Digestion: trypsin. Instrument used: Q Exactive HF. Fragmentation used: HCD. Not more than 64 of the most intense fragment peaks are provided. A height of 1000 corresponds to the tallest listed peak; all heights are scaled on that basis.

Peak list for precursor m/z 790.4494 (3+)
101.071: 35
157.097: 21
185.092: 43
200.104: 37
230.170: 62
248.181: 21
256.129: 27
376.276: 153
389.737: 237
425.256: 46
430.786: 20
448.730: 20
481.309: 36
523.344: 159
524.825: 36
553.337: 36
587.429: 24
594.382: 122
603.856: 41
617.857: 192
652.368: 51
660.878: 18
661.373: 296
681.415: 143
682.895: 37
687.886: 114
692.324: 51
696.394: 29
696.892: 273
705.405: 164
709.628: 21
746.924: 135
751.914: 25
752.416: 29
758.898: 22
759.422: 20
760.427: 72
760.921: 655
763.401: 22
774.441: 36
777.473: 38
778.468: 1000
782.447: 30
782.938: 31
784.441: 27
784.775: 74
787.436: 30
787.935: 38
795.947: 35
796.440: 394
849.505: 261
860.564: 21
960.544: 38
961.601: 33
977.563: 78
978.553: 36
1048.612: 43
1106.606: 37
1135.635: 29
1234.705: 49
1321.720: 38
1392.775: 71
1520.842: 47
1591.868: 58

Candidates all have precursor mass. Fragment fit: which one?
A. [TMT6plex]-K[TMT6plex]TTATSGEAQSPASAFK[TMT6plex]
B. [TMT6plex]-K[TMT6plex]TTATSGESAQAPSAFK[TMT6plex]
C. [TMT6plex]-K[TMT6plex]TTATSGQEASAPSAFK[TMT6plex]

B, which is [TMT6plex]-K[TMT6plex]TTATSGESAQAPSAFK[TMT6plex]. Tally of matched b and y ions: 19 for A, 26 for B and 20 for C.

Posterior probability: 99%
Identified fragments:
376.276: y1
523.344: y2
594.382: y3
681.415: y4
778.468: y5
389.737: y5++
849.505: y6
425.256: y6++
977.563: y7
1135.635: y9
587.429: b1
860.564: b4
430.786: b4++
961.601: b5
481.309: b5++
524.825: b6++
553.337: b7++
1234.705: b8
617.857: b8++
661.373: b9++
1392.775: b10
696.892: b10++
1520.842: b11
760.921: b11++
1591.868: b12
796.440: b12++
960.544: y7-NH3
652.368: b9-H2O++
687.886: b10-H2O++
751.914: b11-H2O++
787.436: b12-H2O++
784.441: precursor-H2O+++
784.775: precursor-NH3+++
157.097: internal PS-CO
185.092: internal PS
200.104: internal AQ
256.129: internal APS
101.071: imm Q
230.170: whole tag
752.416: b11-H2O++ isotope
787.935: b12-H2O++ isotope